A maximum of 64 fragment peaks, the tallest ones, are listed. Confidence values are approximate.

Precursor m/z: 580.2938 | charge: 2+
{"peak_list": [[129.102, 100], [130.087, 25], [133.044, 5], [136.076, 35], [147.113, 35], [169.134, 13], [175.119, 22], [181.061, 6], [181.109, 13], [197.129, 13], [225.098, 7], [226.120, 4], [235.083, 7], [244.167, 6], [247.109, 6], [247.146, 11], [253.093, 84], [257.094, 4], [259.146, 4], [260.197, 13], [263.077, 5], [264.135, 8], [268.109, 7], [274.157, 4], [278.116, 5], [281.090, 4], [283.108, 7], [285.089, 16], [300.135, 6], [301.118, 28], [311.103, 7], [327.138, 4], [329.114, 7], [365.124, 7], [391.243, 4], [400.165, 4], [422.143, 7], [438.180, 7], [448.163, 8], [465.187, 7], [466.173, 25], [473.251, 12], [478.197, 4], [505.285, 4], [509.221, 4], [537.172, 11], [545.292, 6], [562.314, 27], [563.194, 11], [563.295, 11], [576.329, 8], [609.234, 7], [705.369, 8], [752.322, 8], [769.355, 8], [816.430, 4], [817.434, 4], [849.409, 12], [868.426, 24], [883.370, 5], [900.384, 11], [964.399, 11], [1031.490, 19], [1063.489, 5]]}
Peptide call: KYYEANMIK, probability 99%
Modified residues: none
Formula: C53H82N12O15S
Precursor error: -1.1 ppm
Cleavages seen: 7 of 8
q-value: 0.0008
Measured neutral mass: 1158.573 Da
Order not fixed by the main ion series: E4-A5
Peaks accounted for: y1 at 147.113 | y2 at 260.197 | y3 at 391.243 | y4 at 505.285 | y6 at 705.369 | y7 at 868.426 | y8 at 1031.490 | b6 at 769.355 | b7 at 900.384 | y1-H2O at 129.102 | y1-NH3 at 130.087 | b2-H2O at 274.157 | b6-NH3 at 752.322 | b7-NH3 at 883.370 | int. YEAN at 478.197 | Y immonium at 136.076

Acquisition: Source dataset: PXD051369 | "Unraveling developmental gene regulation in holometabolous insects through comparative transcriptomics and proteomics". The biological material was derived from Bombyx mori. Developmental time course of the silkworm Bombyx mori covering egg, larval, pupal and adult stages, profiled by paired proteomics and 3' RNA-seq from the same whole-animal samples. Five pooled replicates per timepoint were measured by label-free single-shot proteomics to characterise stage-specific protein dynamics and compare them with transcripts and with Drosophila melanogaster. Sample details: material: whole animal; time: egg, freshly laid (white); stage: egg. Digestion protease: trypsin. The instrument was Orbitrap Exploris 480, and the fragmentation method was HCD.